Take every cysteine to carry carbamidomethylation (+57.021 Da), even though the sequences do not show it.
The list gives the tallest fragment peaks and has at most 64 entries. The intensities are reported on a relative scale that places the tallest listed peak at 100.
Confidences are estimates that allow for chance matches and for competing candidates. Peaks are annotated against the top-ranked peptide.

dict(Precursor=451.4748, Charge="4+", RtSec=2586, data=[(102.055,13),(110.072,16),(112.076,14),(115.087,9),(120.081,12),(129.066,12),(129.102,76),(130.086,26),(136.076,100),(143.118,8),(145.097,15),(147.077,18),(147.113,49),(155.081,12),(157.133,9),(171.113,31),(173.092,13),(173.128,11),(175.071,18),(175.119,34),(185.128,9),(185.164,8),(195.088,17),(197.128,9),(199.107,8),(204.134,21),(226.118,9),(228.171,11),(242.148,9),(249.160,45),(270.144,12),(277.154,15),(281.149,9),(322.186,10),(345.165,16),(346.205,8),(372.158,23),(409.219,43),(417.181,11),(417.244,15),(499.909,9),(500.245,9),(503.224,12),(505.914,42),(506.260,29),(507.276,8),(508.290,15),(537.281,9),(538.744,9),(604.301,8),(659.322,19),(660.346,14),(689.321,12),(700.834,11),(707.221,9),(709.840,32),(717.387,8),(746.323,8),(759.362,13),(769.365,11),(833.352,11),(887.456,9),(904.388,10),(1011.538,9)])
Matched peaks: 147.113 is y1 +K | 204.134 is y2 +G | 507.276 is y5 +TTT | 759.362 is y7 +DH | 887.456 is y8 +K | 537.281 is y10 2+ +SV | 659.322 is y12 2+ +DE | 709.840 is y13 2+ +T | 505.914 is y14 3+ +P | 175.071 is b2 +SS | 129.102 is y1-H2O | 130.086 is y1-NH3 | 700.834 is y13-H2O 2+ | 270.144 is b3-H2O | 147.077 is a2 | 102.055 is immonium E | 110.072 is immonium H
Top candidate: SSLPTDESVKDHTTTGK
Conf.: 0.99
Mods: none
Chemical formula: C74H123N21O31
Error: +0.4 ppm
Bond coverage: 10 of 16
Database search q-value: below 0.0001
Observed mass: 1801.870 Da
Order taken from the database: D6-E7, S8-V9, D11-H12

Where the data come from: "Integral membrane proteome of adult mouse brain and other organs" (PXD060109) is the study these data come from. Material from Mus musculus was analysed. Recorded for this sample: genotype: wild type; material: forebrain; extract: integral membrane fraction (carbonate-extracted); time: adult. The peptides come from proteins digested with trypsin.